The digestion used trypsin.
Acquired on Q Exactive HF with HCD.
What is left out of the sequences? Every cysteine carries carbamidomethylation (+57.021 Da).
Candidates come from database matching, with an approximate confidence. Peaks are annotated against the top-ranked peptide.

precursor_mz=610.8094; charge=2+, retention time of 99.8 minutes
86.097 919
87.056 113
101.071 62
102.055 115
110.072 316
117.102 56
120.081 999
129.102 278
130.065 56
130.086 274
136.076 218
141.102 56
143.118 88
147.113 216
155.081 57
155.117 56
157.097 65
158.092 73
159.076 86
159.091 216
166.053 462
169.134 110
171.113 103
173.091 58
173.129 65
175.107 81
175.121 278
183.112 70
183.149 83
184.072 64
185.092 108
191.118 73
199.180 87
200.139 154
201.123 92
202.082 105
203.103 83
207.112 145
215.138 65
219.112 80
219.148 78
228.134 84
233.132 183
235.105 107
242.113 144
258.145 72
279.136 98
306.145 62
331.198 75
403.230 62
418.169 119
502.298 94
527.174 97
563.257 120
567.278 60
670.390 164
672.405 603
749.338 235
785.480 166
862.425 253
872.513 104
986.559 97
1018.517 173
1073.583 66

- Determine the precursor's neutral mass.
  The expression (m/z − 1.00728) × 2 evaluates to 1219.604 Da.

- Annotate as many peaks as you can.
  175.12 (y1 +R), 403.23 (y3 +Q[+0.9840]V), 563.26 (y4 +C), 749.34 (y5 +W), 862.43 (y6 +L), 1018.52 (y8 +GV), 203.10 (b2 +TT), 158.09 (y1-NH3), 185.09 (b2-H2O), 242.11 (b3-H2O), 175.11 (a2), 258.15 (internal-TGV), 86.10 (imm(L/I)), 159.09 (imm(W))

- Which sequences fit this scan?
  TTGVLWCQ[+0.9840]VR
Assignment confidence: 90%

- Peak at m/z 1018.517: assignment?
  The peak at m/z 1018.517 is assigned to y8, which represents the last 8 residues (GVLWCQVR), charge 1+.

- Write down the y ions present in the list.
  y1, y3, y4, y5, y6 and y8.

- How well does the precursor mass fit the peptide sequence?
  The mass error is +1.9 ppm, as the calculated m/z is 610.8082.